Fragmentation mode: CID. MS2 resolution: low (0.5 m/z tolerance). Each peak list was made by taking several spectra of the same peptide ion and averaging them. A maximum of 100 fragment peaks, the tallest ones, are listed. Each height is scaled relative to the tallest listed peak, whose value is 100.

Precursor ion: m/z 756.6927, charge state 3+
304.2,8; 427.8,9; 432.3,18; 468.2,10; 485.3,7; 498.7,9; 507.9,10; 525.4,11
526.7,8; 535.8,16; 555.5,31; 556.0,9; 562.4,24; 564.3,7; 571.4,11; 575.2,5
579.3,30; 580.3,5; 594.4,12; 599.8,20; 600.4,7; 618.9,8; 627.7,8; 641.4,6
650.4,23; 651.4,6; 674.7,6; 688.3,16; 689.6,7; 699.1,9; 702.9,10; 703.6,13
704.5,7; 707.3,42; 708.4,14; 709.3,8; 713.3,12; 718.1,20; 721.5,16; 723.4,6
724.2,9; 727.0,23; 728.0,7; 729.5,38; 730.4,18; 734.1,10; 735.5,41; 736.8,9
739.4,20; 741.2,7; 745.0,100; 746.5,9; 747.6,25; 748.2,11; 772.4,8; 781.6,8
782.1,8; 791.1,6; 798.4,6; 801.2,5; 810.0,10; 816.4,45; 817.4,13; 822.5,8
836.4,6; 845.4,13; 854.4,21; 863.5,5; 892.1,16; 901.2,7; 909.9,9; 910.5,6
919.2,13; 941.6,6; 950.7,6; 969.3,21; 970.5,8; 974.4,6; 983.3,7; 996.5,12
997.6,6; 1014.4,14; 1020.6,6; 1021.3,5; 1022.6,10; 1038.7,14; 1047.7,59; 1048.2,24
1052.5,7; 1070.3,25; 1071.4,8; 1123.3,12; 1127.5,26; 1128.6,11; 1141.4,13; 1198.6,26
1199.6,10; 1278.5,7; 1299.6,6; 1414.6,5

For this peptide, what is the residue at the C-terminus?
Arginine [R].

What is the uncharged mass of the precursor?
Neutral mass = 3 × (m/z − 1.00728) = 2267.056 Da.

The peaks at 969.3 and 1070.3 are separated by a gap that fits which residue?
A residue mass of 101.0, that of threonine (T), matches the observed gap of 101.0.

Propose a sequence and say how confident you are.
IPSAVGYQPTLATDM[+15.9949]GAM[+15.9949]QER, 99%

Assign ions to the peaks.
y2 at 304.2 | y7²⁺ at 427.8 | y3 at 432.3 | b5 at 468.2 | y8²⁺ at 485.3 | b10²⁺ at 507.9 | b6 at 525.4 | y9²⁺ at 535.8 | b11-H2O²⁺ at 555.5 | b11²⁺ at 564.3 | y10²⁺ at 571.4 | y4 at 579.3 | y4 iso1 at 580.3 | b12²⁺ at 599.8 | y11²⁺ at 627.7 | b13-H2O²⁺ at 641.4 | y5 or b13²⁺ at 650.4 | b7 at 688.3 | y6 at 707.3 | y6 iso1 at 708.4 | y13²⁺ at 727.0 | b15-H2O²⁺ at 772.4 | b15²⁺ at 781.6 | y14²⁺ at 791.1 | b8-H2O at 798.4 | b16²⁺ at 810.0 | b8 at 816.4 | b8 iso1 at 817.4 | b17²⁺ at 845.4 | y7 at 854.4 | y16²⁺ at 901.2 | b18²⁺ at 919.2 | y17²⁺ at 950.7 | y8 at 969.3 | b10-H2O at 996.5 | b10-H2O iso1 at 997.6 | b10 at 1014.4 | b20-H2O²⁺ at 1038.7 | b20²⁺ at 1047.7 | y9-H2O at 1052.5 | y9 at 1070.3 | y9 iso1 at 1071.4 | b11 at 1127.5 | b11 iso1 at 1128.6 | y10 at 1141.4 | b12 at 1198.6 | b12 iso1 at 1199.6 | b13 at 1299.6 | b14 at 1414.6

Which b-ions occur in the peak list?
b5, b6, b7, b8, b10, b11, b12, b13, b14, b15, b16, b17, b18 and b20.

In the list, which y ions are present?
y2, y3, y4, y6, y7, y8, y9, y10, y11, y13, y14, y16 and y17.

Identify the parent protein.
ATP synthase subunit beta, mitochondrial (atp2, P22068), residues 321 to 341.

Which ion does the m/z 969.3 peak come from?
The peak at m/z 969.3 is y8: the last 8 residues (DMGAMQER), charge 1+.